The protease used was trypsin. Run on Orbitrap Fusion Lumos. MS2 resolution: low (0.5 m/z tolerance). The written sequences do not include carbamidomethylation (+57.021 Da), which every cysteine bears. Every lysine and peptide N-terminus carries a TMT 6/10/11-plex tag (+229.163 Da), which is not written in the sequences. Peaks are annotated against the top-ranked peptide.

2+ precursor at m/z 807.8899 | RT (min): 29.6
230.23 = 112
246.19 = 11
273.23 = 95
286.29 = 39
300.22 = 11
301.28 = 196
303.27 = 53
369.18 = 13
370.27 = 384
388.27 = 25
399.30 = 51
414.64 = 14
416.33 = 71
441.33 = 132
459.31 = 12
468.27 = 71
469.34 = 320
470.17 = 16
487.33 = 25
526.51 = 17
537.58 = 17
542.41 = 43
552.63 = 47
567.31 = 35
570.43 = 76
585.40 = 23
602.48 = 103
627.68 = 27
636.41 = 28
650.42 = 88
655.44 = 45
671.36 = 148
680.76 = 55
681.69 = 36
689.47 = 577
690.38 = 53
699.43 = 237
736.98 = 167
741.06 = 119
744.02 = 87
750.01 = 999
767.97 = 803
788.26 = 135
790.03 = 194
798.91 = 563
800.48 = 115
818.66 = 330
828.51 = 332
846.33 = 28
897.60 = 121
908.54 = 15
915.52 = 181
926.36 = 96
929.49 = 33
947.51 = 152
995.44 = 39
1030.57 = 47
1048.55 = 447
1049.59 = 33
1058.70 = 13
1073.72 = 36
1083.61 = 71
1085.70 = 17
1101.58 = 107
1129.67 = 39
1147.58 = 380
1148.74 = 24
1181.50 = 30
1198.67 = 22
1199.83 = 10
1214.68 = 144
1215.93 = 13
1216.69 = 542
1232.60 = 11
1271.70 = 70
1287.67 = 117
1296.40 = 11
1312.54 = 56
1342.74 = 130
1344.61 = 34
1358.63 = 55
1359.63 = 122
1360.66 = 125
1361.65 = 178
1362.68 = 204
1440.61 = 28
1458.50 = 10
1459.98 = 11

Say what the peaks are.
246.19: y(2), 273.23: a(1), 286.29: y(3)-NH3, 301.28: b(1), 303.27: y(3), 370.27: b(2)-H3PO4, 399.30: y(4)-NH3, 416.33: y(4), 468.27: b(2), 469.34: b(3)-H3PO4, 470.17: b(3)-H3PO4 13C, 567.31: b(3), 570.43: b(4)-H3PO4, 585.40: y(5)-NH3, 602.48: y(5), 650.42: b(4)-H2O, 671.36: y(6)-H2O, 689.47: y(6), 690.38: y(6) 13C, 699.43: b(5)-H3PO4, 798.91: p-H2O 2+, 800.48: y(7)-H2O, 818.66: y(7), 828.51: b(6)-H3PO4, 915.52: b(7)-H3PO4, 926.36: b(6), 929.49: y(8)-H2O, 947.51: y(8), 995.44: b(7)-H2O, 1030.57: y(9)-H2O, 1048.55: y(9), 1049.59: y(9) 13C, 1101.58: b(8)-H3PO4, 1129.67: y(10)-H2O, 1147.58: y(10), 1148.74: y(10) 13C, 1181.50: b(8)-H2O, 1214.68: b(9)-H3PO4, 1216.69: y(11)-H3PO4, 1271.70: b(10)-H3PO4, 1312.54: b(9), 1342.74: b(11)-H3PO4, 1440.61: b(11)

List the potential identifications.
AS(+79.97)VTEESWLGAR [confident]

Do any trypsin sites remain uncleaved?
No missed cleavages.

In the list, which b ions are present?
b1, b2, b3, b6, b9 and b11.